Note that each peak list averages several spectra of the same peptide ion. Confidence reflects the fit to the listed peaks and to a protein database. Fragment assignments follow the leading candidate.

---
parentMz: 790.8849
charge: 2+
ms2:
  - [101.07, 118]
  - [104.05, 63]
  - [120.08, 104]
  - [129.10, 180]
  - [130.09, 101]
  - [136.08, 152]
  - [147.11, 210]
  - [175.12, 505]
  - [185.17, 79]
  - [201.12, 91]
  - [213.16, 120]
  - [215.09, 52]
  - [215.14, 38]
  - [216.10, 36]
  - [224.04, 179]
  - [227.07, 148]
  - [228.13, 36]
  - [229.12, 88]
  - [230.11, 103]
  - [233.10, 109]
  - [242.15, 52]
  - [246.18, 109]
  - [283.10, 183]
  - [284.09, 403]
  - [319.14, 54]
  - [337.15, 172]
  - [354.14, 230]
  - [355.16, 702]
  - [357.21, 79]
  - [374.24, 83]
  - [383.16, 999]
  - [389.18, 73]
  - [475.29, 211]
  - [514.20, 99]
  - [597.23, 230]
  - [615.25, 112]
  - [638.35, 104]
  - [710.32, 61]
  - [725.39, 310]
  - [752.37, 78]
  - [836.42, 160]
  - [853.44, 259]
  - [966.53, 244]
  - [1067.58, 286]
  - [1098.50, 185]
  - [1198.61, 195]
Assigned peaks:
147.11,y(1) +K
246.18,y(2) +V
374.24,y(3) +Q
475.29,y(4) +T
638.35,y(5) +Y
725.39,y(6) +S
853.44,y(7) +Q
966.53,y(8) +L
1067.58,y(9) +T
1198.61,y(10) +M
227.07,b(2) +E[-18.0106]N[+0.9840]
284.09,b(3) +G
383.16,b(4) +V
514.20,b(5) +M
615.25,b(6) +T
129.10,y(1)-H2O
130.09,y(1)-NH3
357.21,y(3)-NH3
836.42,y(7)-NH3
597.23,b(6)-H2O
710.32,b(7)-H2O
355.16,a(4)
215.09,int MT-H2O
215.14,int TL
216.10,int QS
228.13,int QV
230.11,int TQ
233.10,int MT
242.15,int LQ
389.18,int GVMT
101.07,immonium Q
104.05,immonium M
136.08,immonium Y
Suggested sequence: E[-18.0106]N[+0.9840]GVMTLQSYTQVK
Estimated probability: 99%
Formula: C68H109N17O24S
Bond coverage: 12 of 13
Organism: Escherichia coli
Order not shown by the fragments: E1-N2

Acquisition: Sample species: Escherichia coli. Ion dissociation was performed by HCD.